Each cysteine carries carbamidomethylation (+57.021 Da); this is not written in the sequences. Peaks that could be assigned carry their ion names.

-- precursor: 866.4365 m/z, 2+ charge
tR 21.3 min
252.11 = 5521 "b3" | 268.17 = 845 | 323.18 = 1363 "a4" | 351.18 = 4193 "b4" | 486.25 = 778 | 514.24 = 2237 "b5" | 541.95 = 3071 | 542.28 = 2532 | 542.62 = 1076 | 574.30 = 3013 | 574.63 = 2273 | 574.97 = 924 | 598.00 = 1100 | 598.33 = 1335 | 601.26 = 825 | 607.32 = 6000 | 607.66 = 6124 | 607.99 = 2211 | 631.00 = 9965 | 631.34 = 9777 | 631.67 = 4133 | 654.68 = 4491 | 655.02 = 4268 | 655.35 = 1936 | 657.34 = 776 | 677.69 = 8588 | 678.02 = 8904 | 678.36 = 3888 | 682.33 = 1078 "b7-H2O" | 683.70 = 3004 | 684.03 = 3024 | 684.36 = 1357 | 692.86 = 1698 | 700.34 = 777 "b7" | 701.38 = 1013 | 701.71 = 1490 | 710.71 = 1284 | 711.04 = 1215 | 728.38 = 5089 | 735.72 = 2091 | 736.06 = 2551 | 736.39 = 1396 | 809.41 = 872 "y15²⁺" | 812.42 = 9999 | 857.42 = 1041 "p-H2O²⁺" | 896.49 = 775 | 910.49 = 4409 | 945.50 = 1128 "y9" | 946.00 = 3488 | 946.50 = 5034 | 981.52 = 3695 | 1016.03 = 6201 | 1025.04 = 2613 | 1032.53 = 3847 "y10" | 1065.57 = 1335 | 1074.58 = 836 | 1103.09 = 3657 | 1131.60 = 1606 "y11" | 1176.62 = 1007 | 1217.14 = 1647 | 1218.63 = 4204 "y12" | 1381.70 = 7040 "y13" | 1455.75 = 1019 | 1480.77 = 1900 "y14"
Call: GGHVYSVSSEVALAEAR [0.90]
Modifications: none | Chemical formula: C74H118N22O26 | Precursor mass error: -0.2 ppm | Protein match: Peptidase, U32 family (MXAN_5839, Q1D047) | Residues: 478-494 | Stretches of unproven order: S9-R17

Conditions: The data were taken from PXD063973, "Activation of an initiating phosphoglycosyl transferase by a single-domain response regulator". Sample from Myxococcus xanthus DK 1622. Experimental condition: strain: DK1622 background; material: cells. The proteins underwent trypsin digestion. Fragmentation: HCD; instrument: Orbitrap Exploris 480.